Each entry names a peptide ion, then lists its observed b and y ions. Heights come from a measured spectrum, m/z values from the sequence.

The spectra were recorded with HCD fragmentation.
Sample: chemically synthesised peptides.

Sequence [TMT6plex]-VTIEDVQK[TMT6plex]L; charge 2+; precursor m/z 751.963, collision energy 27
<pre>
  686.416 <1000> (b8++)
  329.239 <980> (b1+)
  787.440 <910> (b5+)
  716.487 <880> (y4+)
  1174.688 <590> (y8+)
  430.286 <370> (b2+)
  672.413 <370> (b4+)
  543.370 <300> (b3+)
  831.514 <290> (y5+)
  617.418 <270> (y3+)
  960.556 <260> (y6+)
  489.360 <220> (y2+)
  886.508 <150> (b6+)
  1073.640 <140> (y7+)
  1014.567 <100> (b7+)
</pre>

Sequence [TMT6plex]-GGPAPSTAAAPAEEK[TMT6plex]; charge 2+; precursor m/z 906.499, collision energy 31
<pre>
  802.451 <1000> (y5+)
  512.303 <710> (b4+)
  1010.547 <540> (b10+)
  376.276 <390> (y1+)
  873.488 <310> (y6+)
  1300.695 <310> (y11+)
  939.510 <270> (b9+)
  944.525 <200> (y7+)
  505.318 <190> (y2+)
  868.473 <190> (b8+)
  344.213 <170> (b2+)
  287.192 <140> (b1+)
  1015.562 <130> (y8+)
  797.435 <100> (b7+)
  634.361 <90> (y3+)
  696.388 <90> (b6+)
  734.896 <70> (y13++)
  763.407 <60> (y14++)
  1116.610 <60> (y9+)
  441.266 <50> (b3+)
  1178.637 <50> (b12+)
  1307.679 <50> (b13+)
  650.851 <40> (y11++)
  1203.642 <30> (y10+)
  1436.722 <30> (b14+)
</pre>

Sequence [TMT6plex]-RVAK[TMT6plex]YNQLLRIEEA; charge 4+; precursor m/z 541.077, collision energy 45
<pre>
  440.271 <1000> (b7+++)
  730.409 <695> (y6+)
  659.903 <524> (b7++)
  477.966 <439> (b8+++)
  515.661 <378> (b9+++)
  843.493 <378> (y7+)
  716.445 <342> (b8++)
  193.639 <329> (b1++)
  595.874 <305> (b6++)
  397.585 <256> (b6+++)
  772.987 <219> (b9++)
  386.271 <171> (b1+)
  971.552 <146> (y8+)
</pre>

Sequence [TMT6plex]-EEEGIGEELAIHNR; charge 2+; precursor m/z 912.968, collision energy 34
<pre>
  359.213 <1000> (b1+)
  175.119 <970> (y1+)
  488.255 <950> (b2+)
  617.298 <780> (b3+)
  674.319 <690> (b4+)
  426.221 <680> (y3+)
  787.404 <630> (b5+)
  723.426 <580> (y6+)
  1038.533 <570> (y9+)
  1102.510 <550> (b8+)
  1208.638 <540> (y11+)
  1286.631 <450> (b10+)
  973.468 <440> (b7+)
  852.469 <380> (y7+)
  289.162 <330> (y2+)
  610.342 <270> (y5+)
  1215.594 <260> (b9+)
  1399.715 <260> (b11+)
  844.425 <250> (b6+)
  539.305 <230> (y4+)
  825.912 <160> (b13++)
  981.511 <160> (y8+)
  1466.723 <160> (y13+)
  768.891 <150> (b12++)
  1337.681 <150> (y12+)
  1151.617 <130> (y10+)
</pre>

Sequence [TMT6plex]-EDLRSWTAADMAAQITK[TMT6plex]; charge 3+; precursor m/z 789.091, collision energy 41
<pre>
  687.846 <1000> (b10++)
  477.323 <600> (y2+)
  376.276 <490> (y1+)
  474.240 <470> (b2+)
  590.407 <280> (y3+)
  753.366 <170> (b11++)
  788.885 <150> (b12++)
  359.213 <90> (b1+)
  718.466 <90> (y4+)
  789.503 <90> (y5+)
  372.216 <80> (b4++)
  594.814 <80> (b8++)
  824.404 <70> (b13++)
  630.333 <60> (b9++)
  1374.685 <60> (b10+)
  587.324 <50> (b3+)
  860.540 <50> (y6+)
  559.296 <40> (b7++)
  888.433 <40> (b14++)
  946.517 <40> (y15++)
  991.581 <40> (y7+)
  830.457 <30> (b5+)
  415.732 <20> (b5++)
  508.772 <20> (b6++)
  743.425 <20> (b4+)
  1106.608 <20> (y8+)
  1177.645 <10> (y9+)
  1188.621 <10> (b8+)
</pre>

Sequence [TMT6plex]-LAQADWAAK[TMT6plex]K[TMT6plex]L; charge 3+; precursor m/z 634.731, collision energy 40
<pre>
  728.414 <1000> (b5+)
  587.889 <900> (y6++)
  343.254 <790> (b1+)
  414.291 <510> (b2+)
  542.350 <440> (b3+)
  489.360 <390> (y2+)
  780.469 <300> (y10++)
  613.387 <260> (b4+)
  459.331 <150> (y4++)
  707.416 <150> (b9++)
  132.102 <130> (y1+)
  645.403 <130> (y7++)
  914.493 <130> (b6+)
  917.655 <130> (y4+)
  985.530 <130> (b7+)
  494.850 <120> (y5++)
  680.921 <120> (y8++)
  988.692 <120> (y5+)
  744.951 <90> (y9++)
  846.618 <90> (y3+)
  1056.568 <90> (b8+)
  423.812 <80> (y3++)
</pre>

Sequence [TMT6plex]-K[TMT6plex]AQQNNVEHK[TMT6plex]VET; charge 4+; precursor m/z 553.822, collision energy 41
<pre>
  571.838 <1000> (b6++)
  514.816 <550> (b5++)
  685.893 <440> (b8++)
  457.795 <330> (b4++)
  393.766 <290> (b3++)
  621.372 <260> (b7++)
  622.370 <200> (b10+++)
  705.434 <160> (y4+)
  503.284 <130> (b9+++)
  842.493 <130> (y5+)
  329.736 <120> (b2++)
  971.536 <80> (y6+)
  120.066 <60> (y1+)
  294.218 <50> (b1++)
  421.750 <50> (y5++)
  754.423 <40> (b9++)
</pre>

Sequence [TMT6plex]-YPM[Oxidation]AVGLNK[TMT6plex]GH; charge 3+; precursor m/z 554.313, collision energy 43
<pre>
  393.234 <1000> (b1+)
  156.077 <450> (y1+)
  637.322 <220> (b3+)
  213.098 <190> (y2+)
  708.359 <160> (b4+)
  684.399 <150> (y4+)
  854.505 <150> (y6+)
  570.356 <110> (y3+)
  342.703 <70> (y4++)
  490.286 <70> (b2+)
  427.756 <60> (y6++)
  285.682 <40> (y3++)
  864.449 <40> (b6+)
  399.245 <30> (y5++)
  797.483 <30> (y5+)
  477.290 <20> (y7++)
  807.427 <20> (b5+)
  953.573 <20> (y7+)
  512.809 <10> (y8++)
  1024.610 <10> (y8+)
</pre>

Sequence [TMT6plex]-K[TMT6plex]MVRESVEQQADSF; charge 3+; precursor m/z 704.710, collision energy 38
<pre>
  166.086 <1000> (y1+)
  709.416 <910> (b8++)
  773.445 <720> (b9++)
  253.118 <700> (y2+)
  837.474 <350> (b10++)
  930.506 <330> (b12++)
  595.360 <170> (b6++)
  644.894 <170> (b7++)
  872.993 <90> (b11++)
  487.323 <80> (b4++)
  551.844 <80> (b5++)
  294.218 <50> (b1++)
  359.738 <40> (b2++)
  368.145 <40> (y3+)
  409.272 <20> (b3++)
  817.537 <20> (b3+)
  974.022 <20> (b13++)
  1417.824 <20> (b8+)
  439.182 <10> (y4+)
  1545.882 <10> (b9+)
</pre>

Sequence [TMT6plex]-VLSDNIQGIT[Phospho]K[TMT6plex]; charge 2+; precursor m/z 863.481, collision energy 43
<pre>
  329.239 <1000> (b1+)
  644.382 <720> (b4+)
  376.276 <640> (y1+)
  758.425 <500> (b5+)
  442.323 <310> (b2+)
  529.355 <140> (b3+)
  871.509 <130> (b6+)
  999.567 <110> (b7+)
  1056.589 <50> (b8+)
</pre>

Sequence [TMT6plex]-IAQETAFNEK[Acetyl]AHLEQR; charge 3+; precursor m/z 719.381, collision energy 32
<pre>
  843.477 <1000> (b6+)
  753.400 <990> (y6+)
  682.363 <700> (y5+)
  303.178 <580> (y2+)
  545.304 <560> (y4+)
  923.506 <480> (y7+)
  671.393 <440> (b4+)
  341.685 <420> (y5++)
  772.440 <410> (b5+)
  432.220 <380> (y3+)
  1166.591 <370> (y9+)
  990.546 <340> (b7+)
  806.420 <290> (b12++)
  1052.548 <290> (y8+)
  175.119 <270> (y1+)
  542.350 <270> (b3+)
  343.254 <240> (b1+)
  583.799 <220> (y9++)
  1233.631 <220> (b9+)
  462.257 <200> (y7++)
  414.291 <160> (b2+)
  927.483 <140> (b14++)
  526.778 <110> (y8++)
  1104.589 <110> (b8+)
  1313.660 <110> (y10+)
  1403.737 <110> (b10+)
  692.852 <100> (y11++)
</pre>